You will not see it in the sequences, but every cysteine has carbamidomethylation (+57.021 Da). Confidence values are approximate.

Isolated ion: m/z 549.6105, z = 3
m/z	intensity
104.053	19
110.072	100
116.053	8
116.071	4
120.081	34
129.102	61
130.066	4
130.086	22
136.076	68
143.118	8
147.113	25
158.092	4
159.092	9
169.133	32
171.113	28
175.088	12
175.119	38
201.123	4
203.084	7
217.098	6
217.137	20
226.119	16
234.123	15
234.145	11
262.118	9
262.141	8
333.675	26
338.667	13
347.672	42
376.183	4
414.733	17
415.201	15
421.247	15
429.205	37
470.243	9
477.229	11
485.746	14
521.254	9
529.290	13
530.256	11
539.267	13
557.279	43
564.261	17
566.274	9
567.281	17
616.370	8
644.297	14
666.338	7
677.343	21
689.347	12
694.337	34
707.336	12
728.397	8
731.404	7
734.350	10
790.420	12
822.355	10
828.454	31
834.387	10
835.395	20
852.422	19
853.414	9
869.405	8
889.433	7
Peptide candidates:
1. RQNASHYLLSTNDK [high]
PTMs: none | Precursor error: -4.6 ppm | Explained intensity: 48% | Cleavages seen: 10 of 13 | Organism: Neurospora crassa | Measured neutral mass: 1645.810 Da
Peak assignments:
immonium H	110.07
y1-H2O+	129.10
y1-NH3+	130.09
immonium Y	136.08
y1+	147.11
internal LS	201.12
y2+	262.14
b6-H2O++	338.67
b6++	347.67
y3+	376.18
b7++	429.21
b4+	470.24
y4+	477.23
b8++	485.75
b5-H2O+	539.27
b5+	557.28
y5+	564.26
a6+	666.34
y6+	677.34
b6+	694.34
y7+	790.42

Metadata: Biological source: Neurospora crassa. Experimental condition: strain: FGSC 2489; genotype: wild type; medium: Vogel's salts, pre-grown on 2% sucrose; treatment: glucomannodextrins; dose: 2 mM; time: 2 minute. The proteins had been digested by trypsin. Source instrument: Q Exactive.